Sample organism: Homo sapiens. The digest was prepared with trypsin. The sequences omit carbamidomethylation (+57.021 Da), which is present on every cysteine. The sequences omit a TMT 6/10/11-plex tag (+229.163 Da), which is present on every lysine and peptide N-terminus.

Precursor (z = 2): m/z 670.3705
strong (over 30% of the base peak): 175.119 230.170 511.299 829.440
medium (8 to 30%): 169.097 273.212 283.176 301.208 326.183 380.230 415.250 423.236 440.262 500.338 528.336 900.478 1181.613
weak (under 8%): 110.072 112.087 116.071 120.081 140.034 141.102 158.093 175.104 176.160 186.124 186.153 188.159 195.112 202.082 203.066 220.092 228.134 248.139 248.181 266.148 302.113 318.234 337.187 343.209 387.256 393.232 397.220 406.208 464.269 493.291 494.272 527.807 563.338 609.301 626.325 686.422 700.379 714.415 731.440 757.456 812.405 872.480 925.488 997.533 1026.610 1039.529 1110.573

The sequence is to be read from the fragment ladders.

With a charge of 2+, the precursor at m/z 670.3705 amounts to 1338.726 Da as a neutral molecule.

Reading the y ions from the C-terminus, with water plus a proton (19.018) as the start:
y1 175.119: +156.101 = R
y3 343.209: +168.090 = a gap that fits A + P (order open)
y4 440.262: +97.053 = P
y5 511.299: +71.037 = A
y6 626.325: +115.026 = D
y7 812.405: +186.080 = W
y8 925.488: +113.083 = L/I
y9 1039.529: +114.041 = N
From the last y ion to the whole peptide (MH+): 300.20 = A with the terminal +229.16

b ions, from the N-terminus, starting at a proton (1.007):
b1 301.208: +300.201 = A with the terminal +229.16
b2 415.250: +114.042 = N
b3 528.336: +113.086 = L/I
b4 714.415: +186.079 = W
b5 829.440: +115.025 = D
b6 900.478: +71.038 = A
b7 997.533: +97.055 = P
From: last b ion; to: whole peptide (MH+ - H2O); difference: 324.19 = a gap, left open

Partial sequence: ANLWDAP<gap 168.090>R. I and L are not distinguished.

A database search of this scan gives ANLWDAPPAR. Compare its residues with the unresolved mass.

168.090 = PA (calculated 168.090)
Its calculated mass is 1338.725 Da, and the precursor gives 1338.726.

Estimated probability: 0.99
Assignments: 112.087 [imm(R-NH3)], 141.102 [int AP-CO], 158.093 [y1-NH3], 169.097 [int AP], 175.119 [y1], 195.112 [int PP], 228.134 [int NL], 230.170 [cleaved tag], 266.148 [int APP], 273.212 [a1], 301.208 [b1], 302.113 [int WD], 326.183 [y3-NH3], 337.187 [int APPA], 343.209 [y3], 387.256 [a2], 415.250 [b2], 423.236 [y4-NH3], 440.262 [y4], 494.272 [y5-NH3], 500.338 [a3], 511.299 [y5], 528.336 [b3], 609.301 [y6-NH3], 626.325 [y6], 686.422 [a4], 714.415 [b4], 812.405 [y7], 829.440 [b5], 872.480 [a6], 900.478 [b6], 925.488 [y8], 997.533 [b7], 1039.529 [y9]